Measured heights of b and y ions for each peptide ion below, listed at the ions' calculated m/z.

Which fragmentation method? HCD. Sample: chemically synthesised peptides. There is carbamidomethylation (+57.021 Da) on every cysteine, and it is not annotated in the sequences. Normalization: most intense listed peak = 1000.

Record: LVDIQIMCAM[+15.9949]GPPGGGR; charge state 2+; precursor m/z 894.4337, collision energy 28
[175.119, 36] <y1+>
[213.160, 146] <b2+>
[232.140, 65] <y2+>
[289.162, 64] <y3+>
[328.187, 752] <b3+>
[346.183, 68] <y4+>
[441.271, 229] <b4+>
[443.236, 143] <y5+>
[488.210, 9] <y10++>
[540.289, 438] <y6+>
[553.731, 27] <y11++>
[569.329, 364] <b5+>
[597.310, 545] <y7+>
[610.273, 32] <y12++>
[674.302, 55] <y13++>
[682.413, 258] <b6+>
[730.844, 42] <y14++>
[744.346, 254] <y8+>
[813.454, 72] <b7+>
[815.383, 276] <y9+>
[973.485, 32] <b8+>
[975.414, 609] <y10+>
[1044.522, 46] <b9+>
[1106.454, 1000] <y11+>
[1191.557, 34] <b10+>
[1219.538, 572] <y12+>
[1248.578, 47] <b11+>
[1345.631, 8] <b12+>
[1347.597, 402] <y13+>
[1460.681, 36] <y14+>
[1575.708, 54] <y15+>

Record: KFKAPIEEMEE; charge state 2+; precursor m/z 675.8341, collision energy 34
[148.060, 1000] <y1+>
[276.171, 504] <b2+>
[277.103, 444] <y2+>
[286.681, 43] <b5++>
[343.223, 70] <b6++>
[404.266, 326] <b3+>
[407.745, 159] <b7++>
[408.144, 252] <y3+>
[472.266, 574] <b8++>
[475.303, 523] <b4+>
[537.186, 42] <y4+>
[537.786, 221] <b9++>
[572.355, 78] <b5+>
[602.308, 103] <b10++>
[666.229, 31] <y5+>
[685.440, 289] <b6+>
[814.482, 396] <b7+>
[876.366, 186] <y7+>
[943.525, 809] <b8+>
[1074.565, 452] <b9+>
[1203.608, 120] <b10+>
[1222.566, 65] <y10+>

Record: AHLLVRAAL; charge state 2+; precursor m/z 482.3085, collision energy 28
[132.102, 20] <y1+>
[203.139, 8] <y2+>
[209.103, 1000] <b2+>
[274.176, 2] <y3+>
[322.187, 316] <b3+>
[345.724, 28] <b6++>
[378.261, 1] <y7++>
[381.243, 44] <b7++>
[416.761, 96] <b8++>
[430.277, 48] <y4+>
[435.271, 41] <b4+>
[446.790, 423] <y8++>
[529.346, 154] <y5+>
[534.340, 10] <b5+>
[642.430, 432] <y6+>
[690.441, 5] <b6+>
[755.514, 736] <y7+>
[832.515, 9] <b8+>
[892.573, 5] <y8+>